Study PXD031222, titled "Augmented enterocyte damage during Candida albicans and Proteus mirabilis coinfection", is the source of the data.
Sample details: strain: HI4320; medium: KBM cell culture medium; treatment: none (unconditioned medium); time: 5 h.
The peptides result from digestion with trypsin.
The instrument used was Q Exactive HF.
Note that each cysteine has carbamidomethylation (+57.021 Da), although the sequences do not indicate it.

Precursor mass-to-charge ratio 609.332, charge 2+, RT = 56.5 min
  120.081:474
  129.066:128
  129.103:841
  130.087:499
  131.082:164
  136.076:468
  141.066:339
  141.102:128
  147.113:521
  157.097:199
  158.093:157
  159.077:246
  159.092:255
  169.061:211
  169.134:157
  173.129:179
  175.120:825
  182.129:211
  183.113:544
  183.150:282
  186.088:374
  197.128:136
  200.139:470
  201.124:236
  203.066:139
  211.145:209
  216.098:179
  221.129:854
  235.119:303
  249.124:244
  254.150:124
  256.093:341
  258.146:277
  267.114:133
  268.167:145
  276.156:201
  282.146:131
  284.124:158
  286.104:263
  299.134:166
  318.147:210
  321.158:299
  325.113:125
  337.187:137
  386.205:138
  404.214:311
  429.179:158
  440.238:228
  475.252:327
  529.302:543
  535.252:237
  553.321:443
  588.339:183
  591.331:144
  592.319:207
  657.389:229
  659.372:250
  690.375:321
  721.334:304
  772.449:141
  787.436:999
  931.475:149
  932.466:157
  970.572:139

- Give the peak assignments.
  129.103 = y_1-H2O; 130.087 = y_1-NH3; 147.113 = y_1; 200.139 = a_2; 258.146 = y_2-H2O; 276.156 = y_2; 282.146 = b_3-NH3; 386.205 = y_4-H2O; 404.214 = y_4; 429.179 = b_4-NH3; 475.252 = y_5; 588.339 = y_6; 659.372 = y_7; 772.449 = y_8

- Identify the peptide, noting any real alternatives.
  QVAM(ox)LAIAGAEK
How sure: 99%

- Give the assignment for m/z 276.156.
  m/z 276.156 represents y_2, namely the last 2 residues (EK), charge 1+.

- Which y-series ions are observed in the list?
  y1, y2, y4, y5, y6, y7 and y8.